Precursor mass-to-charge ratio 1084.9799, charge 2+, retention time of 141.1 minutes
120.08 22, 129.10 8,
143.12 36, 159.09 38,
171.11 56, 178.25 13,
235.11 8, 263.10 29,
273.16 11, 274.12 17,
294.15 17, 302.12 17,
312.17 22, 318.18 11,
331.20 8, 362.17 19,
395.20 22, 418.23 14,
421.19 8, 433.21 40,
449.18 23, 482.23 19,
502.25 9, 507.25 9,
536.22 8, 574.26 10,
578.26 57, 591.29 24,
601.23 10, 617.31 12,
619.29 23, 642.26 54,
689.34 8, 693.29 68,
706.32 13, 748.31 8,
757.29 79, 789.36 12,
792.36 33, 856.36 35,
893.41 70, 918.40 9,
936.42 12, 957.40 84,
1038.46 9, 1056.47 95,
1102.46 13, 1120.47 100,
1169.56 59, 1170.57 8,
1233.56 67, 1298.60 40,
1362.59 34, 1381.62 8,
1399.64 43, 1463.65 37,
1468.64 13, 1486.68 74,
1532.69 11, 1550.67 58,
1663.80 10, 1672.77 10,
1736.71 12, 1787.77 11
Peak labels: [(120.08, "imm. F"), (129.10, "y1-H2O"), (143.12, "a2"), (159.09, "imm. W"), (171.11, "b2"), (235.11, "internal-FD-CO"), (263.10, "internal-FD"), (274.12, "internal-WS"), (294.15, "y2"), (302.12, "internal-DW"), (318.18, "b3"), (331.20, "y3-CH4SO"), (362.17, "internal-VFD"), (395.20, "y3"), (418.23, "y4-CH4SO"), (433.21, "b4"), (449.18, "internal-FDW"), (482.23, "y4"), (578.26, "y5-CH4SO"), (591.29, "a5"), (619.29, "b5"), (642.26, "y5"), (693.29, "y6-CH4SO"), (706.32, "b6"), (757.29, "y6"), (789.36, "b7-H2O"), (792.36, "y7-CH4SO"), (856.36, "y7"), (893.41, "y8-CH4SO"), (918.40, "b8-H2O"), (936.42, "b8"), (957.40, "y8"), (1056.47, "y9-CH4SO"), (1102.46, "y9-H2O"), (1120.47, "y9"), (1169.56, "y10-CH4SO"), (1233.56, "y10"), (1298.60, "y11-CH4SO"), (1362.59, "y11"), (1399.64, "y12-CH4SO"), (1463.65, "y12"), (1486.68, "y13-CH4SO"), (1550.67, "y13"), (1672.77, "y14-CH4SO")]
First choice: AVFDWSTELYTVDC(cam)STM(ox)K, 99%
Modified residues: carbamidomethylation on C14 and oxidation on M17
Precursor mass error: +0.5 ppm
Matched intensity: 88%
Bonds covered: 15 of 17
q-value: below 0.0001
Taxon: Caenorhabditis elegans

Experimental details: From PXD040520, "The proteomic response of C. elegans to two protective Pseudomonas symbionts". Sample species: Caenorhabditis elegans. About 1,500 worms per replicate were lysed with SDS/guanidinium buffer, sonicated with glass beads, reduced, alkylated and digested by SP3. Label-free DDA HCD nanoLC-MS/MS used a 2 h gradient on a 50 cm C18 column with an Orbitrap Fusion Lumos. Experimental condition: material: whole body; genotype: wild type; treatment: Escherichia coli OP50 (control); time: 12 h post L4 (young adult); medium: peptone-free medium plates. For digestion, trypsin was used. Run on Orbitrap Fusion Lumos, fragmented with HCD.